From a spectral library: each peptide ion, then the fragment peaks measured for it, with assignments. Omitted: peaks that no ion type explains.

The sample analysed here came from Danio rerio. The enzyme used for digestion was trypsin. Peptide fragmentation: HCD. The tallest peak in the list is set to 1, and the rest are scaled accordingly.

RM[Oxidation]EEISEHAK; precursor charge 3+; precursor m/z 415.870
BEGIN PEAKS
	m/z=571.28, ab=1.00, ion=y5
	m/z=562.23, ab=0.66, ion=b4
	m/z=433.19, ab=0.48, ion=b3
	m/z=498.23, ab=0.42, ion=b4-CH4SO
	m/z=355.21, ab=0.27, ion=y3
	m/z=354.14, ab=0.24, ion=internal SEH
	m/z=304.14, ab=0.21, ion=b2
	m/z=684.37, ab=0.18, ion=y6
	m/z=209.10, ab=0.17, ion=internal HA
	m/z=425.18, ab=0.16, ion=internal SEHA
	m/z=240.15, ab=0.15, ion=b2-CH4SO
	m/z=484.25, ab=0.13, ion=y4
	m/z=369.19, ab=0.12, ion=b3-CH4SO
	m/z=218.15, ab=0.12, ion=y2
	m/z=534.23, ab=0.11, ion=a4
	m/z=405.19, ab=0.10, ion=a3
	m/z=267.11, ab=0.10, ion=internal EH
	m/z=286.15, ab=0.09, ion=y5++
	m/z=336.13, ab=0.09, ion=internal SEH-H2O
	m/z=338.15, ab=0.08, ion=internal EHA
	m/z=147.11, ab=0.07, ion=y1
	m/z=675.31, ab=0.05, ion=b5
	m/z=272.61, ab=0.05, ion=b4-H2O++
	m/z=130.09, ab=0.05, ion=y1-NH3
END PEAKS
Assignment confidence: confident

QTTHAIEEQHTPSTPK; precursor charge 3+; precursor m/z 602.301
BEGIN PEAKS
	m/z=244.17, ab=1.00, ion=y2
	m/z=529.30, ab=0.63, ion=y5
	m/z=630.35, ab=0.29, ion=y6
	m/z=226.16, ab=0.26, ion=y2-H2O
	m/z=239.11, ab=0.24, ion=internal TH
	m/z=1021.47, ab=0.22, ion=b9-NH3
	m/z=764.36, ab=0.22, ion=b7-NH3
	m/z=522.23, ab=0.21, ion=b5-NH3
	m/z=596.30, ab=0.21, ion=prec-H2O+++
	m/z=767.41, ab=0.20, ion=y7
	m/z=630.29, ab=0.19, ion=b11-NH3++
	m/z=635.32, ab=0.18, ion=b6-NH3
	m/z=423.20, ab=0.18, ion=internal HTPS
	m/z=451.19, ab=0.17, ion=b4-NH3
	m/z=893.40, ab=0.15, ion=b8-NH3
	m/z=579.76, ab=0.15, ion=b10-NH3++
	m/z=1020.47, ab=0.13, ion=b9-H2O
	m/z=521.25, ab=0.13, ion=b5-H2O
	m/z=212.10, ab=0.13, ion=b2-H2O
	m/z=185.09, ab=0.12, ion=internal PS
	m/z=375.20, ab=0.11, ion=y7-H2O++
	m/z=669.34, ab=0.11, ion=y12++
	m/z=722.33, ab=0.10, ion=b13-NH3++
	m/z=230.11, ab=0.09, ion=b2
	m/z=910.43, ab=0.09, ion=b8
	m/z=588.28, ab=0.09, ion=b10++
	m/z=1038.48, ab=0.09, ion=b9
	m/z=579.27, ab=0.09, ion=b10-H2O++
	m/z=629.80, ab=0.08, ion=b11-H2O++
	m/z=539.26, ab=0.08, ion=b5
	m/z=749.39, ab=0.08, ion=y7-H2O
	m/z=345.21, ab=0.08, ion=y3
	m/z=781.39, ab=0.08, ion=b7
	m/z=209.10, ab=0.07, ion=internal HA
	m/z=788.39, ab=0.07, ion=y14++
	m/z=772.86, ab=0.07, ion=b14-NH3++
END PEAKS
Assignment confidence: confident

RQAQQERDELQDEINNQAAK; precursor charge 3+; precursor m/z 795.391
BEGIN PEAKS
	m/z=813.88, ab=1.00, ion=b13++
	m/z=749.36, ab=0.87, ion=b12++
	m/z=789.72, ab=0.64, ion=prec-NH3+++
	m/z=870.42, ab=0.60, ion=b14++
	m/z=984.46, ab=0.59, ion=b16++
	m/z=927.44, ab=0.59, ion=b15++
	m/z=1048.49, ab=0.41, ion=b17++
	m/z=218.15, ab=0.38, ion=y2
	m/z=1084.01, ab=0.38, ion=b18++
	m/z=1119.53, ab=0.34, ion=b19++
	m/z=691.84, ab=0.30, ion=b11++
	m/z=289.19, ab=0.24, ion=y3
	m/z=506.75, ab=0.23, ion=b8++
	m/z=1105.53, ab=0.22, ion=y19-H2O++
	m/z=571.27, ab=0.17, ion=b9++
	m/z=627.81, ab=0.16, ion=b10++
	m/z=805.37, ab=0.13, ion=b13-NH3++
	m/z=975.95, ab=0.12, ion=b16-NH3++
	m/z=1039.98, ab=0.11, ion=b17-NH3++
	m/z=887.46, ab=0.11, ion=y8
	m/z=740.85, ab=0.10, ion=b12-NH3++
	m/z=645.33, ab=0.09, ion=y6
	m/z=918.93, ab=0.09, ion=b15-NH3++
	m/z=200.14, ab=0.08, ion=y2-H2O
	m/z=1111.02, ab=0.07, ion=b19-NH3++
	m/z=1075.50, ab=0.07, ion=b18-NH3++
	m/z=1002.49, ab=0.07, ion=y9
	m/z=789.39, ab=0.07, ion=prec-H2O+++
	m/z=229.09, ab=0.07, ion=internal NN
	m/z=531.29, ab=0.06, ion=y5
	m/z=1124.51, ab=0.06, ion=b9-NH3
	m/z=400.22, ab=0.06, ion=y4-NH3
	m/z=243.11, ab=0.06, ion=internal NQ
	m/z=417.25, ab=0.05, ion=y4
	m/z=861.42, ab=0.05, ion=b14-H2O++
	m/z=1012.49, ab=0.04, ion=b8
	m/z=995.47, ab=0.04, ion=b8-NH3
END PEAKS
Assignment confidence: confident

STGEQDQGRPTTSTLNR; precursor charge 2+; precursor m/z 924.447
BEGIN PEAKS
	m/z=615.83, ab=1.00, ion=y11++
	m/z=915.94, ab=0.58, ion=prec-NH3++
	m/z=889.48, ab=0.43, ion=y8
	m/z=175.12, ab=0.29, ion=y1
	m/z=915.44, ab=0.20, ion=prec-H2O++
	m/z=959.42, ab=0.17, ion=b9
	m/z=737.88, ab=0.15, ion=y13++ 13C
	m/z=1674.78, ab=0.14, ion=b16 13C
	m/z=737.38, ab=0.14, ion=y13++
	m/z=1085.57, ab=0.11, ion=y10-NH3
	m/z=272.14, ab=0.09, ion=y2-NH3
	m/z=1673.78, ab=0.08, ion=b16
	m/z=607.32, ab=0.07, ion=y11-NH3++
	m/z=1213.63, ab=0.07, ion=y11-NH3
	m/z=1328.66, ab=0.06, ion=y12-NH3
	m/z=830.91, ab=0.06, ion=y15++ 13C
	m/z=606.83, ab=0.06, ion=y11-H2O++
	m/z=590.33, ab=0.05, ion=y5
	m/z=375.15, ab=0.05, ion=b4
	m/z=728.87, ab=0.04, ion=y13-NH3++
	m/z=503.29, ab=0.04, ion=y4
	m/z=872.46, ab=0.04, ion=y8-NH3
	m/z=618.24, ab=0.04, ion=b6
	m/z=289.16, ab=0.04, ion=y2
	m/z=691.37, ab=0.04, ion=y6
	m/z=551.80, ab=0.04, ion=y10++
	m/z=228.10, ab=0.04, ion=b3-H2O
	m/z=1559.73, ab=0.04, ion=b15
	m/z=830.41, ab=0.04, ion=y15++
	m/z=187.07, ab=0.04, ion=internal GE
	m/z=158.09, ab=0.03, ion=y1-NH3
	m/z=942.40, ab=0.03, ion=b9-NH3
	m/z=189.09, ab=0.03, ion=b2
	m/z=1646.79, ab=0.03, ion=a16 13C
	m/z=673.35, ab=0.03, ion=y12++
	m/z=385.22, ab=0.03, ion=y3-NH3
	m/z=402.25, ab=0.03, ion=y3
	m/z=1028.55, ab=0.03, ion=y9-NH3
	m/z=1456.72, ab=0.03, ion=y13-NH3
	m/z=161.09, ab=0.03, ion=a2
	m/z=244.09, ab=0.03, ion=internal QD
	m/z=880.93, ab=0.02, ion=y16++
	m/z=1645.78, ab=0.02, ion=a16
	m/z=1258.57, ab=0.02, ion=b12
	m/z=1531.74, ab=0.02, ion=a15
	m/z=871.46, ab=0.02, ion=y8-H2O
END PEAKS
Assignment confidence: confident

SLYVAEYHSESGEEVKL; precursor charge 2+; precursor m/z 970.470
BEGIN PEAKS
	m/z=364.19, ab=1.00, ion=b3
	m/z=260.20, ab=0.99, ion=y2
	m/z=1582.68, ab=0.62, ion=b14 13C
	m/z=173.13, ab=0.61, ion=a2
	m/z=1478.68, ab=0.57, ion=y13 13C
	m/z=201.12, ab=0.52, ion=b2
	m/z=1477.68, ab=0.39, ion=y13
	m/z=1581.67, ab=0.38, ion=b14
	m/z=1114.54, ab=0.34, ion=y10
	m/z=1277.60, ab=0.33, ion=y11
	m/z=977.48, ab=0.31, ion=y9
	m/z=1406.64, ab=0.28, ion=y12
	m/z=1453.63, ab=0.23, ion=b13 13C
	m/z=228.17, ab=0.23, ion=internal VK
	m/z=1680.75, ab=0.21, ion=b15
	m/z=235.14, ab=0.20, ion=internal YV-CO
	m/z=243.17, ab=0.20, ion=y2-NH3
	m/z=1577.76, ab=0.19, ion=y14 13C
	m/z=1452.63, ab=0.18, ion=b13
	m/z=463.26, ab=0.17, ion=b4
	m/z=359.27, ab=0.16, ion=y3
	m/z=761.41, ab=0.15, ion=y7
	m/z=534.29, ab=0.14, ion=b5
	m/z=663.34, ab=0.13, ion=b6
	m/z=263.14, ab=0.12, ion=internal YV
	m/z=403.15, ab=0.11, ion=internal ESGE
	m/z=1576.76, ab=0.10, ion=y14
	m/z=334.18, ab=0.09, ion=internal YVA
	m/z=890.45, ab=0.09, ion=y8
	m/z=1179.53, ab=0.09, ion=b10
	m/z=300.16, ab=0.09, ion=internal VAE
	m/z=259.09, ab=0.08, ion=internal EE
	m/z=1739.83, ab=0.08, ion=y15
	m/z=870.41, ab=0.08, ion=y15++
	m/z=826.40, ab=0.08, ion=b7
	m/z=963.46, ab=0.08, ion=b8
	m/z=516.28, ab=0.08, ion=b5-H2O
END PEAKS
Assignment confidence: confident